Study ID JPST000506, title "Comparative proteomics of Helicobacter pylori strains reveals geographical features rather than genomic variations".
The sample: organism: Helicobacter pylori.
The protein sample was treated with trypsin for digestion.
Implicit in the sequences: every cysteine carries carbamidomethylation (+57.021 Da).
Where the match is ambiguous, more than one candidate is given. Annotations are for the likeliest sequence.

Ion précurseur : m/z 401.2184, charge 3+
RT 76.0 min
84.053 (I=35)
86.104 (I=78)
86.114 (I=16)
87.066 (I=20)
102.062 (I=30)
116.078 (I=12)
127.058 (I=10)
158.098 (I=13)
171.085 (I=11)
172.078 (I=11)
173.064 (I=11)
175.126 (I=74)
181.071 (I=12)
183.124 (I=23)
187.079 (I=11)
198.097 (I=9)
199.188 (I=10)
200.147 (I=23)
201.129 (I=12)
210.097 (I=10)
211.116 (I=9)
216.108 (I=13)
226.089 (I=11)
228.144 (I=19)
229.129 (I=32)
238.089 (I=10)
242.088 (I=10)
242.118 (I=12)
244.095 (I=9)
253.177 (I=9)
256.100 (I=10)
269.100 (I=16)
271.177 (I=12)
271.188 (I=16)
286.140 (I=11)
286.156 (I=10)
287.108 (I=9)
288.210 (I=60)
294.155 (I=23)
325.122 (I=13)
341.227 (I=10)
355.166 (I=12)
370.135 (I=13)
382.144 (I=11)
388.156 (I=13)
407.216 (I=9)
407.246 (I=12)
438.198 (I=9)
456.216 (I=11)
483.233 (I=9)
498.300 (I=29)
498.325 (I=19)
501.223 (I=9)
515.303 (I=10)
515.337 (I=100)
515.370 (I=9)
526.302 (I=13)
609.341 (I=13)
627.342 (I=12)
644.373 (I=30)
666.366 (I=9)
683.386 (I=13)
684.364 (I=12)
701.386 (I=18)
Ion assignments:
515.337  y4+
644.373  y5+ +E
701.386  y6+ +G
286.140  b3+ +LDG
501.223  b5+ +NT
271.177  y2-NH3+
498.300  y4-NH3+
627.342  y5-NH3+
683.386  y6-H2O+
684.364  y6-NH3+
Sequence: LDGNTGENLIR (prob. 90%)
Mods: none; Precursor mass error: +19.5 ppm; Bonds covered: 4 of 10; Taxon: Helicobacter pylori; Residues the ladder does not order: L1-G3, N4-T5, N8-R11